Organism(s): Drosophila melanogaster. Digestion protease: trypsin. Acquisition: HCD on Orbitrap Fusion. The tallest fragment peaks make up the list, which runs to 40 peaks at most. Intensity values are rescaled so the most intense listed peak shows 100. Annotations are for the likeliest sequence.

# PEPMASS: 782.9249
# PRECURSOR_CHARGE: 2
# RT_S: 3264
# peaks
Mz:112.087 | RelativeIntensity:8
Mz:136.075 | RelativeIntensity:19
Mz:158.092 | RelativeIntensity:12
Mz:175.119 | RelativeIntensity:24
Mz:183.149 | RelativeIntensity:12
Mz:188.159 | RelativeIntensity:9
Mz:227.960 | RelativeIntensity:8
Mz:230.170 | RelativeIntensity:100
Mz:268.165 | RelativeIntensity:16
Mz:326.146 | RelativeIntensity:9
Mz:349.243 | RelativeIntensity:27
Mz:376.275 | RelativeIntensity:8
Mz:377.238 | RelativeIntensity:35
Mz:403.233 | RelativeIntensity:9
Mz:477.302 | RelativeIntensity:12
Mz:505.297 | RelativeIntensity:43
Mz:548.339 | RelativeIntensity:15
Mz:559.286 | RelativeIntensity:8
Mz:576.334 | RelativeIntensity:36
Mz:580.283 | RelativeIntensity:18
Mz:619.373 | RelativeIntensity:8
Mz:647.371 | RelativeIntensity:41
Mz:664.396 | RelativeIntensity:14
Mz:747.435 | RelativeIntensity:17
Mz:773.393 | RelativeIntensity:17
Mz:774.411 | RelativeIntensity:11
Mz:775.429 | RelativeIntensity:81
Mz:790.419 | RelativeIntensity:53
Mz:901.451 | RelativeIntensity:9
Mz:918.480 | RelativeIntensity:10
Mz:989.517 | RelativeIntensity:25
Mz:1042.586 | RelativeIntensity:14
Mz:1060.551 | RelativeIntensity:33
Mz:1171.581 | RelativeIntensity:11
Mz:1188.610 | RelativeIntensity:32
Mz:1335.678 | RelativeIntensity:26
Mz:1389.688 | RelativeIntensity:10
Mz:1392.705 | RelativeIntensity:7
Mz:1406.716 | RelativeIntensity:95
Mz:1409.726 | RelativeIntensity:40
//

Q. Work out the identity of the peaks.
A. 175.119 y1 +R; 580.283 y5; 790.419 y7 +PI; 918.480 y8 +Q; 989.517 y9 +A; 1060.551 y10 +A; 1188.610 y11 +Q; 377.238 b1 +(+229.16)-F; 505.297 b2 +Q; 576.334 b3 +A; 647.371 b4 +A; 775.429 b5 +Q; 1042.586 b8 +PIG; 158.092 y1-NH3; 773.393 y7-NH3; 901.451 y8-NH3; 1171.581 y11-NH3; 349.243 a1; 477.302 a2; 548.339 a3; 619.373 a4; 747.435 a5; 774.411 parent-NH3^2+; 268.165 internal-PIG; 559.286 internal-PIGYQ; 112.087 immonium R-NH3; 136.075 immonium Y; 230.170 intact tag

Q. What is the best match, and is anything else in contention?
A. (+229.16)-FQAAQPIGYQGR
Confidence in the match: 0.99
Not ruled out: -

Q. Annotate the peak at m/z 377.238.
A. That's b1 at m/z 377.238, in other words the first residue (F), charge 1+.